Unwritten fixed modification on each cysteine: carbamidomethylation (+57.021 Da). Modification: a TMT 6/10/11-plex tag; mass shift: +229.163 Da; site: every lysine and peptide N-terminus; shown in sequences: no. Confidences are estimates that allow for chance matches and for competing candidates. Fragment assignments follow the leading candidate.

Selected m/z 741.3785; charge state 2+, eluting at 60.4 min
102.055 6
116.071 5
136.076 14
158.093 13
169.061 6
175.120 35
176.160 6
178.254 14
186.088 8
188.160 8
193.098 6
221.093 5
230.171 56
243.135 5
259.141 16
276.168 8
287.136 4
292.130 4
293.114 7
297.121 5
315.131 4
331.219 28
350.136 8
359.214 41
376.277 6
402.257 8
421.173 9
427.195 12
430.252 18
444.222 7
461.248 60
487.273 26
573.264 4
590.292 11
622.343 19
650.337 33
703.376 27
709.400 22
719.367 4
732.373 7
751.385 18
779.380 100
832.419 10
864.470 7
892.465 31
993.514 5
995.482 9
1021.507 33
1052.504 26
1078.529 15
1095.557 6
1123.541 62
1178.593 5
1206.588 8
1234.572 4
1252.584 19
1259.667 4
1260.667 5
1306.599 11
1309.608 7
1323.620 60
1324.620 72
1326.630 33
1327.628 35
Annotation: 175.120 y1 | 276.168 y2 | 461.248 y4 | 590.292 y5 | 703.376 y6 | 832.419 y7 | 995.482 y8 | 1052.504 y9 | 1123.541 y10 | 359.214 b1 | 430.252 b2 | 487.273 b3 | 650.337 b4 | 779.380 b5 | 892.465 b6 | 1021.507 b7 | 1078.529 b8 | 1206.588 b9 | 158.093 y1-NH3 | 259.141 y2-NH3 | 444.222 y4-NH3 | 573.264 y5-NH3 | 287.136 y5-NH3++ | 331.219 a1 | 402.257 a2 | 622.343 a4 | 751.385 a5 | 864.470 a6 | 993.514 a7 | 1178.593 a9 | 732.373 parent-H2O++ | 186.088 internal GQ | 193.098 internal GY-CO | 221.093 internal GY | 243.135 internal EI | 292.130 internal AGY | 293.114 internal YE | 297.121 internal EGQ-H2O | 315.131 internal EGQ | 350.136 internal GYE | 421.173 internal AGYE | 102.055 imm(E) | 136.076 imm(Y) | 230.171 whole tag
Top candidate: EAGYEIEGQTR
How sure: near certain
Modified residues: only the fixed ones; Molecular formula: C60[13C]4H101N16[15N]O23; Calculated monoisotopic mass: 1480.7361 Da; Error: +4.3 ppm; Intensity explained: 71%; Cleavages seen: 10 of 10; Protein: Bifunctional ligase/repressor BirA (birA, B8FZE4); Location: 42-52; Neutral mass: 1480.742 Da; Order not fixed by the main ion series: none

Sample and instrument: The origin of the sample is Desulfitobacterium hafniense DCB-2. Experimental condition: strain: DCB-2; material: cells; extract: OFF-Gel peptide fraction; fraction: 01. For digestion, trypsin was used. Which instrument and fragmentation? Orbitrap Fusion Lumos and HCD.